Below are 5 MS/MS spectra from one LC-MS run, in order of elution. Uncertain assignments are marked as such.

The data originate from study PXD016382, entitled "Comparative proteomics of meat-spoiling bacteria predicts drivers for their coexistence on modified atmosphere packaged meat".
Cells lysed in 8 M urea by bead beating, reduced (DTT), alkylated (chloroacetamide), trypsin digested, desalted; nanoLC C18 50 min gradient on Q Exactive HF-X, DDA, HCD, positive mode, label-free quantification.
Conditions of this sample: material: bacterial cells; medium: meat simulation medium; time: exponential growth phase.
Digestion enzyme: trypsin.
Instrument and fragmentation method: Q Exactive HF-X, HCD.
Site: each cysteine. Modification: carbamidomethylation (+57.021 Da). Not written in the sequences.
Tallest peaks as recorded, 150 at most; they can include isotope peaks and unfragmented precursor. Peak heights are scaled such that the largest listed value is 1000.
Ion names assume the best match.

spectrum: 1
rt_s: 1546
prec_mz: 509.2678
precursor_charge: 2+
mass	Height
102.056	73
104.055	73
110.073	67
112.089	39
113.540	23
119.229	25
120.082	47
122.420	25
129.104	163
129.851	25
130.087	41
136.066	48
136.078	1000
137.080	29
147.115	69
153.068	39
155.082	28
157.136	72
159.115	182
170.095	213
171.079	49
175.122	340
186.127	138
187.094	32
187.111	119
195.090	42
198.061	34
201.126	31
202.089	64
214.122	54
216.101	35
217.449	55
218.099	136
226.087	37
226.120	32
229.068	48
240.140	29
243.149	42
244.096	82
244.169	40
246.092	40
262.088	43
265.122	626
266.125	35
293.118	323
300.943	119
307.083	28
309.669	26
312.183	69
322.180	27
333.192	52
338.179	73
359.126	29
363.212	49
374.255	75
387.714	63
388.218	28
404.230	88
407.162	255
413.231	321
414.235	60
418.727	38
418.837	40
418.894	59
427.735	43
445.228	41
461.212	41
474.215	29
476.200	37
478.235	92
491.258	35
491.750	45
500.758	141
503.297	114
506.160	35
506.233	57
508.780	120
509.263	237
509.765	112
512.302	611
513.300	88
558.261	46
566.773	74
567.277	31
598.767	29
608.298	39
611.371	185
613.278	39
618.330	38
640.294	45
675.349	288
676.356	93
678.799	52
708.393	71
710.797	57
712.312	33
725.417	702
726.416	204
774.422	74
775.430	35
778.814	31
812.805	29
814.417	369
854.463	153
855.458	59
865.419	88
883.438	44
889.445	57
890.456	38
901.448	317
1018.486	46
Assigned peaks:
- 136.08: imm Y
- 725.42: y6
- 265.12: a2
- 512.30: y4
- 175.12: y1
- 293.12: b2
- 413.23: y3
- 407.16: b3
- 509.26: parent^2+
- 726.42: y6 iso1
- 611.37: y5
- 854.46: y7
- 500.76: parent-NH3^2+
- 186.13: internal NV-CO
- 509.77: parent^2+ iso1
- 478.24: a4
- 513.30: y4 iso1
- 244.10: internal EN
- 102.06: imm E
- 708.39: y6-NH3
- 312.18: y2
- 110.07: imm H
- 414.24: y3 iso1
- 855.46: y7 iso1
- 506.23: b4
- 214.12: internal NV
- 363.21: y6^2+
- 427.74: y7^2+
- 112.09: imm R-NH3
- 418.73: y7-H2O^2+
- 226.09: internal EN-H2O
- 216.10: internal EN-CO
- 266.13: a2 iso1
- 201.13: internal VT
- 137.08: imm Y iso1
Proposed sequence: YENVVTHR
How sure: 99%
Alternative assignments: nothing close
Protein match: 2-succinyl-5-enolpyruvyl-6-hydroxy-3-cyclohexene-1-carboxylate synthase (menD, A0A1D2LSD9) | Residues whose order the peaks leave open: none

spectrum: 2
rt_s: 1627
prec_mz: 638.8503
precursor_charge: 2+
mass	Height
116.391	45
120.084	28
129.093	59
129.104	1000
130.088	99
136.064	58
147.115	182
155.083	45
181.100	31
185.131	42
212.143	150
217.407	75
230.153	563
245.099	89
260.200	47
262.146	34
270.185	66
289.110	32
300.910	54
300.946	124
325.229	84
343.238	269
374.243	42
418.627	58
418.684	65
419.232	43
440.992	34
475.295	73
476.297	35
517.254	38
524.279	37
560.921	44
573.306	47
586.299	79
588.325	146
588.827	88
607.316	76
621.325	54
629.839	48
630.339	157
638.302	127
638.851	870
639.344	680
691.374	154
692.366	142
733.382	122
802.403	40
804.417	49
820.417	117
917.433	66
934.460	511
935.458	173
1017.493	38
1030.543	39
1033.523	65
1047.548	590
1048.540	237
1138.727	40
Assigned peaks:
- 129.10: y1-H2O
- 638.85: parent^2+
- 1047.55: y9
- 230.15: b2
- 934.46: y8
- 343.24: b3
- 147.12: y1
- 935.46: y8 iso1
- 630.34: parent-NH3^2+
- 691.37: y6
- 212.14: b2-H2O
- 588.33: y10^2+
- 820.42: y7
- 130.09: y1-NH3
- 588.83: y10^2+ iso1
- 325.23: b3-H2O
- 475.30: y4
- 917.43: y8-NH3
- 629.84: parent-H2O^2+
- 260.20: y2
- 374.24: y3
- 802.40: b7
- 1017.49: b9
- 524.28: y9^2+
- 476.30: y4 iso1
Proposed sequence: TKINESETNLK
How sure: 99%
Alternative assignments: nothing close
Protein match: Putative transcriptional regulator (MarR family) (BTBSAS_280001, A0A1D2LNV3) | Residues whose order the peaks leave open: S6-E7

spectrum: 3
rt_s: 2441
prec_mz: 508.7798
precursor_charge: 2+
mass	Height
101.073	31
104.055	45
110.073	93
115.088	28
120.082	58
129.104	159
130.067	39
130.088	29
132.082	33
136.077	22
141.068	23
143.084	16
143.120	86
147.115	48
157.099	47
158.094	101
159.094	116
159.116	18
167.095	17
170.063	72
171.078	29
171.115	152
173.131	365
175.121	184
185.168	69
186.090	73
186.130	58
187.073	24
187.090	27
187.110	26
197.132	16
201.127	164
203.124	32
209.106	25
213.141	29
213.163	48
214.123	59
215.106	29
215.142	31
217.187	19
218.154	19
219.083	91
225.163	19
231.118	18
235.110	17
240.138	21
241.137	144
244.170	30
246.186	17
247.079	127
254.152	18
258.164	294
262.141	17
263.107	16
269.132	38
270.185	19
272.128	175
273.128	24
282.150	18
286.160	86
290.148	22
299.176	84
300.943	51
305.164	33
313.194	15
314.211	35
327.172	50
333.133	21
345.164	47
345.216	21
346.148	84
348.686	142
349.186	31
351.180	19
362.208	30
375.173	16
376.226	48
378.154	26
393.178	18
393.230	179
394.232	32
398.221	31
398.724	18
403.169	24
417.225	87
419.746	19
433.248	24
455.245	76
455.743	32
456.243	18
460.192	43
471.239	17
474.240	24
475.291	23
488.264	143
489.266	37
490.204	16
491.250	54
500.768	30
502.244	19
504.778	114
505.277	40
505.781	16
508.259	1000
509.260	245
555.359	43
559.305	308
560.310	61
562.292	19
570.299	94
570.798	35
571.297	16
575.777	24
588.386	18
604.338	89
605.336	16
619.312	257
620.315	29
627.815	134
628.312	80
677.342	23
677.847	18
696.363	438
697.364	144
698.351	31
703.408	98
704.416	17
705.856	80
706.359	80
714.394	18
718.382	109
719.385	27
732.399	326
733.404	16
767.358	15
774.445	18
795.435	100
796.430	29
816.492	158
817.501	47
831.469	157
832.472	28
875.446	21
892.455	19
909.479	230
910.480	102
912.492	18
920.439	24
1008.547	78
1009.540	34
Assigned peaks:
- 619.31: y5
- 175.12: y1
- 831.47: y7
- 718.38: y6
- 158.09: a2
- 299.18: b3
- 186.09: b2
- 620.32: y5 iso1
- 832.47: y7 iso1
- 719.39: y6 iso1
- 290.15: y2
- 351.18: y6-NH3^2+
- 282.15: b3-NH3
Proposed sequence: NALVSIEDR
How sure: 90%
Alternative assignments: nothing close
Residues whose order the peaks leave open: N1-A2, S5-E7
Another precursor seems to contribute: LGVDMVNVHAAGGQR [z=3] - b2 171.12, b3 270.19, y4 417.23, y5 488.26, y6 559.31, y7 696.36, y8 795.44, y9 909.48, y10 1008.55

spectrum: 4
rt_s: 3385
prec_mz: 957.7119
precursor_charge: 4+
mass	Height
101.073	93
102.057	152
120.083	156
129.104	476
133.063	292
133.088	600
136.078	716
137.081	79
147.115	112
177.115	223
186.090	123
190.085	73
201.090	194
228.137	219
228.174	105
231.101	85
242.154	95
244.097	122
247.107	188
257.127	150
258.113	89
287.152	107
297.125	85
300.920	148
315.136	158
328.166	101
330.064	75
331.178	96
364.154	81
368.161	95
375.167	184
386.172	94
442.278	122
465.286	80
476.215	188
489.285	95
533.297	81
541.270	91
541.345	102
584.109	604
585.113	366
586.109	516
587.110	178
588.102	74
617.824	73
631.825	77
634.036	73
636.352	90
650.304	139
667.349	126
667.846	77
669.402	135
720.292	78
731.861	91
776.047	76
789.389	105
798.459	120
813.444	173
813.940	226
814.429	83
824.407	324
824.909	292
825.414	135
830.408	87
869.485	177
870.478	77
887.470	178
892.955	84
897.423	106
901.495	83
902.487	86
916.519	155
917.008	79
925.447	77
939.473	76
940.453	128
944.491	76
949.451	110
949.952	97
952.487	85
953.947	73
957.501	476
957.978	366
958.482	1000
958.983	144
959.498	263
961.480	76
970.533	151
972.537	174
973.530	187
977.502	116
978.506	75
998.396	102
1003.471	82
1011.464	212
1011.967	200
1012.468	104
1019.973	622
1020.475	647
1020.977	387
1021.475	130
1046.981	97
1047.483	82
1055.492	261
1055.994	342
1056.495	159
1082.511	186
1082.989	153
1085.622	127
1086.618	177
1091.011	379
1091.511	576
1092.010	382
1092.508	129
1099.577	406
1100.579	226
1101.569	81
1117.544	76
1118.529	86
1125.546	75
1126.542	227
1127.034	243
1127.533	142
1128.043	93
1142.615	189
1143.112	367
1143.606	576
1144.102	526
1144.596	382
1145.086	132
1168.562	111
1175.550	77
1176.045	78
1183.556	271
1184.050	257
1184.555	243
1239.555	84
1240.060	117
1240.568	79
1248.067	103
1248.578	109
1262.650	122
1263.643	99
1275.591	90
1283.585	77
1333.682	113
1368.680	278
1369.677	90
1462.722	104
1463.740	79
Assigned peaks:
- 136.08: imm Y
- 1020.48: y19^2+ iso1
- 1019.97: y19^2+
- 1091.51: y21^2+ iso1
- 1099.58: b10
- 1020.98: y19^2+ iso2
- 1092.01: y21^2+ iso2
- 1091.01: y21^2+
- 1055.99: y20^2+ iso1
- 824.41: b15^2+
- 133.06: y1
- 824.91: b15^2+ iso1
- 1183.56: y23^2+
- 1055.49: y20^2+
- 1184.05: y23^2+ iso1
- 1184.56: y23^2+ iso2
- 1100.58: b10 iso1
- 1011.46: y19-NH3^2+
- 1011.97: y19-NH3^2+ iso1
- 247.11: y3
- 476.22: y5
- 375.17: y4
- 869.49: b8
- 1056.50: y20^2+ iso2
- 315.14: internal AEN
- 102.06: imm E
- 970.53: b9
- 257.13: internal NAA
- 669.40: b6
- 825.41: b15^2+ iso2
- 1021.48: y19^2+ iso3
- 1092.51: y21^2+ iso3
- 667.35: b12^2+
- 1262.65: b11
- 1240.06: y24-NH3^2+ iso1
- 1333.68: b12
- 1248.58: y24^2+ iso1
- 228.17: b2
- 1012.47: y19-NH3^2+ iso2
- 1462.72: b13
- 1248.07: y24^2+
- 541.35: b5
- 328.17: internal NAAA
- 1263.64: b11 iso1
- 1046.98: y20-NH3^2+
- 386.17: internal AENA
- 101.07: imm Q
- 731.86: b13^2+
- 297.13: internal AEN-H2O
- 1239.56: y24-NH3^2+
- 1047.48: y20-NH3^2+ iso1
- 364.15: internal EYA
- 137.08: imm Y iso1
- 1240.57: y24-NH3^2+ iso2
- 720.29: y7
- 631.83: b11^2+
- 667.85: b12^2+ iso1
- 1283.59: y25^2+
- 190.09: y2
Proposed sequence: VKAEIQEATEYAENAAAPAVETLGHHVYDEDTQGGN
How sure: 90%
Alternative assignments: nothing close
Residues whose order the peaks leave open: V1-K2, A3-I5, E7-A8, N14-A15, P18-D29, E30-D31

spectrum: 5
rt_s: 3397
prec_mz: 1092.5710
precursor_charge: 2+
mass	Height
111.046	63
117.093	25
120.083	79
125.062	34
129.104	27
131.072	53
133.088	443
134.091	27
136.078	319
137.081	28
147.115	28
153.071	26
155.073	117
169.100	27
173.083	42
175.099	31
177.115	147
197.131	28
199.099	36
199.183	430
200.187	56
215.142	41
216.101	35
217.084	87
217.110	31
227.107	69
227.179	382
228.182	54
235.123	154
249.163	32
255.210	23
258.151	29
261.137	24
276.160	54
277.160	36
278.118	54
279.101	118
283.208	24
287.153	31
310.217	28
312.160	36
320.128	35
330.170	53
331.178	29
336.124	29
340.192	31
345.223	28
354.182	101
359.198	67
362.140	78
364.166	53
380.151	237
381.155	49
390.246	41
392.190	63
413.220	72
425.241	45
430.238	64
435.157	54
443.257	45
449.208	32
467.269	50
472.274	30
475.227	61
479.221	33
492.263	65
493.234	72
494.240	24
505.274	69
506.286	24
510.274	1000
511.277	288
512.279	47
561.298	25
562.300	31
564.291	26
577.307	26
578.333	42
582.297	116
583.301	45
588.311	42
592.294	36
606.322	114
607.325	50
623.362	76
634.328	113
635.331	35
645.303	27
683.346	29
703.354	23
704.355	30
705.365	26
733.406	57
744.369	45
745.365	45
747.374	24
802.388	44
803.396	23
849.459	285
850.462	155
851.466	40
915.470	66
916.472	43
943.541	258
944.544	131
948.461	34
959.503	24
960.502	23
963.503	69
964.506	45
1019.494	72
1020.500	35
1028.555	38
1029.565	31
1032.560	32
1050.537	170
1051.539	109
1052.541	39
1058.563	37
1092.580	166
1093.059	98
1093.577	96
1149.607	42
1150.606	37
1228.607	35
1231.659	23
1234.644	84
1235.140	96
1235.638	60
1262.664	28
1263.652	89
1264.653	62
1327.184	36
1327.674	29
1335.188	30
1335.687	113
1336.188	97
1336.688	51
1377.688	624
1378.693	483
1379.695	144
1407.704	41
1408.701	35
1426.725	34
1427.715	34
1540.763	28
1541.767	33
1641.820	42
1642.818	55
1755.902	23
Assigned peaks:
- 136.08: imm Y
- 380.15: b3
- 120.08: imm F
- 362.14: b3-H2O
- 381.16: b3 iso1
- 592.29: b5
- 479.22: b4
- 1032.56: y9
- 137.08: imm Y iso1
- 747.37: y14^2+
- 506.29: y4
- 1231.66: y12
Proposed sequence: TYDVIVDFAGAPVKDSMSLR
How sure: 60%
Alternative assignments: another sequence or form, 40%